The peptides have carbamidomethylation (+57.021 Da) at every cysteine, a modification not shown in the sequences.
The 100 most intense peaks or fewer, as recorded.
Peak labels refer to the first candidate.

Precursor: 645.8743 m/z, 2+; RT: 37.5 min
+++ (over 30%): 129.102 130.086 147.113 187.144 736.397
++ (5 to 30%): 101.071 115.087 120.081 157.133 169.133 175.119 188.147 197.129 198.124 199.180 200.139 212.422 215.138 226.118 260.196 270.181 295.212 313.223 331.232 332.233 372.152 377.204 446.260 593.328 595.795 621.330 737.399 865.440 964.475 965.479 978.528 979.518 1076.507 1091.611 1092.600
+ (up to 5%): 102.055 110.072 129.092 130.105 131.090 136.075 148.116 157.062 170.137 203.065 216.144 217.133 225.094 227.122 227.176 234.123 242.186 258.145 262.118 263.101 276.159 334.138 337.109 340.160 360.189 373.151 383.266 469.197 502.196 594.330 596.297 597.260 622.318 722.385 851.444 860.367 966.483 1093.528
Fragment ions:
* 175.12 = y1
* 736.40 = y6
* 865.44 = y7
* 978.53 = y8
* 1091.61 = y9
* 200.14 = b2
* 313.22 = b3
* 360.19 = y3-17
* 621.33 = y5-18
* 622.32 = y5-17
* 295.21 = b3-18
* 102.06 = immonium E
* 136.08 = immonium Y
* 737.40 = y6 13C
Peptide: AKLLEPYVTTR (high, 98%)
PTMs: none
Monoisotopic mass: 1289.7343 Da
Bond coverage: 5 of 10
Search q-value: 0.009
Neutral mass: 1289.734 Da
Order not fixed by the main ion series: A1-K2, P6-T10
Apparently also in the isolation window: VPQNEQFDAIK [z=2] - y1 147.11, b2 197.13, y2 260.20, y3 331.23, y4 446.26, y5 593.33, y8 964.48

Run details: Species sampled: Hyphomicrobium sp. MC8b. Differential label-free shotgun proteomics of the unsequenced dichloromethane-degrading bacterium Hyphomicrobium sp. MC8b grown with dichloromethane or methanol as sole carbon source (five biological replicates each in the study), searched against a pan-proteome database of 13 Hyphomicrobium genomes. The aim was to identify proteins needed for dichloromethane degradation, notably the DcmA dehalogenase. Sample details: strain: MC8b; material: cells; medium: mineral minimal medium; time: exponential phase; genome: PRJEB40967. Digestion was done with trypsin. Run on Q Exactive HF.